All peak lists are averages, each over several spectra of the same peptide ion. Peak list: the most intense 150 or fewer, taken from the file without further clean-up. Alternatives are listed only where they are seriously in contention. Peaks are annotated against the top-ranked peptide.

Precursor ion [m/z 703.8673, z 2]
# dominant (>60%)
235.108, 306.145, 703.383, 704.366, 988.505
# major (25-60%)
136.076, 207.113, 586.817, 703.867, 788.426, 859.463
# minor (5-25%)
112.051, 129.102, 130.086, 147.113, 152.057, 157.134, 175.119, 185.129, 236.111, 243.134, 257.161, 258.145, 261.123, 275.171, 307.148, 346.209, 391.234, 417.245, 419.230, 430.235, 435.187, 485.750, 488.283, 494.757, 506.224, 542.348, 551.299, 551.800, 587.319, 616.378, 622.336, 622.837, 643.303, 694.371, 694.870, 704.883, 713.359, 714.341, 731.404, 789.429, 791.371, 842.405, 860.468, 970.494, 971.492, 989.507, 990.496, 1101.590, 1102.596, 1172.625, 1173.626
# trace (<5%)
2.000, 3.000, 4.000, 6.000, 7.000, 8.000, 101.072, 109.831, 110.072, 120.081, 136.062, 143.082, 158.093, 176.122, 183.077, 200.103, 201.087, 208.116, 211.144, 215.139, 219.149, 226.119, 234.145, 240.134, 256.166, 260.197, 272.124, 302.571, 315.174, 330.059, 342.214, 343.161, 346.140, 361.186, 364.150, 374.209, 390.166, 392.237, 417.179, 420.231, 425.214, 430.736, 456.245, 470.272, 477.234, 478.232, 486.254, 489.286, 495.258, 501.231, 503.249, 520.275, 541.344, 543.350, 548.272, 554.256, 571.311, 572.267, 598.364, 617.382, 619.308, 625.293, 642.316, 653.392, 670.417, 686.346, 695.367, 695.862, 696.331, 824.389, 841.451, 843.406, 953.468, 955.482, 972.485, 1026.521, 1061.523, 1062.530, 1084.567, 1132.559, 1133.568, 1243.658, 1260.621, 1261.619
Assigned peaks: 306.15 (b3); 235.11 (b2); 704.37 (prec(2+) iso1); 988.51 (y10); 703.87 (prec(2+)); 859.46 (y9); 207.11 (a2); 788.43 (y8); 136.08 (imm(Y)); 586.82 (y12(2+)); 989.51 (y10 iso1); 157.13 (int. AI-CO); 129.10 (y1-H2O); 391.23 (a4); 1101.59 (y11); 147.11 (y1); 551.30 (y11(2+)); 1172.63 (y12); 616.38 (y6); 860.47 (y9 iso1); 970.49 (y10-H2O); 185.13 (int. AI); 494.76 (y10(2+)); 622.34 (y13(2+)); 587.32 (y12(2+) iso1); 488.28 (y5); 417.25 (y4); 307.15 (b3 iso1); 346.21 (y3); 789.43 (y8 iso1); 258.15 (y2-NH3); 243.13 (int. IE); 130.09 (y1-NH3); 971.49 (y10-H2O iso1); 1102.60 (y11 iso1); 551.80 (y11(2+) iso1); 1173.63 (y12 iso1); 419.23 (b4); 430.24 (y9(2+)); 275.17 (y2); 236.11 (b2 iso1); 990.50 (b10); 622.84 (y13(2+) iso1); 257.16 (y2-H2O); 485.75 (y10-H2O(2+)); 731.40 (y7); 256.17 (int. AAI); 495.26 (y10(2+) iso1); 215.14 (int. IE-CO); 548.27 (b5); 1061.52 (b11); 1132.56 (b12); 520.28 (a5); 208.12 (a2 iso1); 617.38 (y6 iso1); 972.49 (y10-H2O iso2); 1243.66 (y13); 392.24 (a4 iso1); 200.10 (int. AQ); 101.07 (imm(Q)); 201.09 (int. EA); 841.45 (y9-H2O); 430.74 (y9(2+) iso1); 143.08 (int. AA); 1133.57 (b12 iso1); 1062.53 (b11 iso1); 489.29 (y5 iso1); 1260.62 (b13); 619.31 (b6); 342.21 (int. KAAA); 1261.62 (b13 iso1); 486.25 (y10-H2O(2+) iso1); 1084.57 (y11-NH3); 420.23 (b4 iso1); 183.08 (int. EA-H2O)
Candidate sequences:
1) YAAIEAGDKAAAQK (prob. 99%)
Calculated mass: 1405.7201 Da
Bond coverage: 13 of 13
Protein match: Small ribosomal subunit protein bS20 (rpsT, P0A7U7)
Position in protein: 36-49
Stretches of unproven order: none

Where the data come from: Biological source: Escherichia coli. Frag. method: HCD.